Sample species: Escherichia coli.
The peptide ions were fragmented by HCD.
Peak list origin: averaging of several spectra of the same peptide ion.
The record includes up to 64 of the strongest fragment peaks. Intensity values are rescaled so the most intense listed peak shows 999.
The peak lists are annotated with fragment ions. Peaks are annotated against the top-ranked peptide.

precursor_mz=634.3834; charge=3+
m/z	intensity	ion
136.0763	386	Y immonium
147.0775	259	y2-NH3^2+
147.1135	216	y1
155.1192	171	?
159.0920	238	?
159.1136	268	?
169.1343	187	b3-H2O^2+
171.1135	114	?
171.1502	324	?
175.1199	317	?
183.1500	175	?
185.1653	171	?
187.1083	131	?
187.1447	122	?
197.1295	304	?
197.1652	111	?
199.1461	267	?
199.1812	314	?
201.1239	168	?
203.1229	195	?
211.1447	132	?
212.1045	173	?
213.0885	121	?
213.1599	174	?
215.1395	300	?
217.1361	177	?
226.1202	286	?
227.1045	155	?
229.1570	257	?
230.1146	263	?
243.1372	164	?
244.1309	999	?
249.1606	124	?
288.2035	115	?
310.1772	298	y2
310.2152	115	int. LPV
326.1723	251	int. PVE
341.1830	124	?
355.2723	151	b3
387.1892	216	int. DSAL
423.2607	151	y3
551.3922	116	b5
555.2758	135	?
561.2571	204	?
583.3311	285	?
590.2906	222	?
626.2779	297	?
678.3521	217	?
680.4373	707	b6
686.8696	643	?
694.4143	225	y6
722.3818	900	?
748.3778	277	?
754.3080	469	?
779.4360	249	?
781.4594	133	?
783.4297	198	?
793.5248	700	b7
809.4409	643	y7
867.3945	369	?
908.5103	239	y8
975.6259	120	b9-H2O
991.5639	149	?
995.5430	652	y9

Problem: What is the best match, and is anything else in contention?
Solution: KILPVELISVDSALIYK, 99%

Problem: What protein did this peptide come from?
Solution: tRNA dimethylallyltransferase (miaA, P16384), residues 32 to 48.

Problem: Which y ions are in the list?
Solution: y1, y2, y3, y6, y7, y8 and y9.

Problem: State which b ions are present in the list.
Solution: b3, b5, b6 and b7.